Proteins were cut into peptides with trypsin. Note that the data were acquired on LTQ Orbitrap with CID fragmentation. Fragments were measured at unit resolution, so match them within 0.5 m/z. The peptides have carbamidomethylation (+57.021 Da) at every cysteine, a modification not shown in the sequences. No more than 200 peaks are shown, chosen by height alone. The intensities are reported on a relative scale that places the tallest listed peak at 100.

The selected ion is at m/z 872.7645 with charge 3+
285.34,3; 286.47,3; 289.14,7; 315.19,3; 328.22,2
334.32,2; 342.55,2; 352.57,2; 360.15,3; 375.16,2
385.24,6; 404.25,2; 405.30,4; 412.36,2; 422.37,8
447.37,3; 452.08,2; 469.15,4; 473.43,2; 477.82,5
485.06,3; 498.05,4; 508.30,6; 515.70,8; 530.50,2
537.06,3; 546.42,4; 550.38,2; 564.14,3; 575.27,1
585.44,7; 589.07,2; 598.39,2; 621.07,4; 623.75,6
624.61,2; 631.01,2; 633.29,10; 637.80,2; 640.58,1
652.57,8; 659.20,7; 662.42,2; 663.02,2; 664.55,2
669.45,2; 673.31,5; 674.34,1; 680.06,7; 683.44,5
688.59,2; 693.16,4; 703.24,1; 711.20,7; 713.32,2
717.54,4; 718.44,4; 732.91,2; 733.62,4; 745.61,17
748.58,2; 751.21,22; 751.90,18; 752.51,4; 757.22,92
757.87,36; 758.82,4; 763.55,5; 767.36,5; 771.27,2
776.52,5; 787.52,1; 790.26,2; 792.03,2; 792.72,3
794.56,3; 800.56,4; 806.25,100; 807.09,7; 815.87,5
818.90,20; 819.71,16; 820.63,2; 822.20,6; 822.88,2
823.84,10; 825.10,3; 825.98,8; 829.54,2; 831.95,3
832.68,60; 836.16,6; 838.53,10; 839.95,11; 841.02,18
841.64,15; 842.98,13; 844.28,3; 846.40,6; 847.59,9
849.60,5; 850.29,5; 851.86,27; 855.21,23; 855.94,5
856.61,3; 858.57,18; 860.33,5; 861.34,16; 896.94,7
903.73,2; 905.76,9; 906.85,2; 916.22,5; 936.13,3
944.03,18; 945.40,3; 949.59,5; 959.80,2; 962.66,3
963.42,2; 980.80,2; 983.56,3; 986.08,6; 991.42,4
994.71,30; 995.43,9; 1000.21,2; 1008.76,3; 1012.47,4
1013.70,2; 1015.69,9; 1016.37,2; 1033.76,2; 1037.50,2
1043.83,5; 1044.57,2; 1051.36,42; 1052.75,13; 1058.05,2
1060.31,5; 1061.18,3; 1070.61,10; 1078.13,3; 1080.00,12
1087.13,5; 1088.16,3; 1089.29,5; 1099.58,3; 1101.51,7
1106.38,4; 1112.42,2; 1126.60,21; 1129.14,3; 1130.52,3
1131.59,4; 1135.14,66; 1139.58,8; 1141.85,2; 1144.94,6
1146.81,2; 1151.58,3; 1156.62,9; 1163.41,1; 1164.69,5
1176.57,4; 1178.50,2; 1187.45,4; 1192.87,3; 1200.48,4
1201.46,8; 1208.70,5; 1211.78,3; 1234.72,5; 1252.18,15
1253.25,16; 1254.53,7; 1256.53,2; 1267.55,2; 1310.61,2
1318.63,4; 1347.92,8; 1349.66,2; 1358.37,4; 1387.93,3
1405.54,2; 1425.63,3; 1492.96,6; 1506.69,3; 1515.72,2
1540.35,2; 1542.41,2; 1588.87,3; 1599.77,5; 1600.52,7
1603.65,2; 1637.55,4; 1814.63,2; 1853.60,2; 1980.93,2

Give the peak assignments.
289.14 [y3]; 673.31 [y13 2+]; 683.44 [y7]; 751.21 [y22-H2O 3+]; 757.22 [y22 3+]; 806.25 [y23 3+]; 818.90 [y16 2+]; 944.03 [y18 2+]; 994.71 [y19 2+]; 1015.69 [y10]; 1051.36 [y20 2+]; 1070.61 [b20-H2O 2+]; 1080.00 [b20 2+]; 1130.52 [y11]; 1135.14 [y22 2+]; 1252.18 [y24 2+]

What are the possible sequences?
  ISFPALTHLGSFSQDATCHSAVGGR (prob. 99%)

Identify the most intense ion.
The ion observed at m/z 806.25 is y23 3+. It represents the last 23 residues (FPALTHLGSFSQDATCHSAVGGR), charge 3+.

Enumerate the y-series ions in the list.
y3, y7, y10, y11, y13, y16, y18, y19, y20, y22, y23 and y24.

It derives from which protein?
Uncharacterized protein (Tb08.29O4.300, Q57VN5), residues 40 to 64.

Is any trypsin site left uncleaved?
No, none.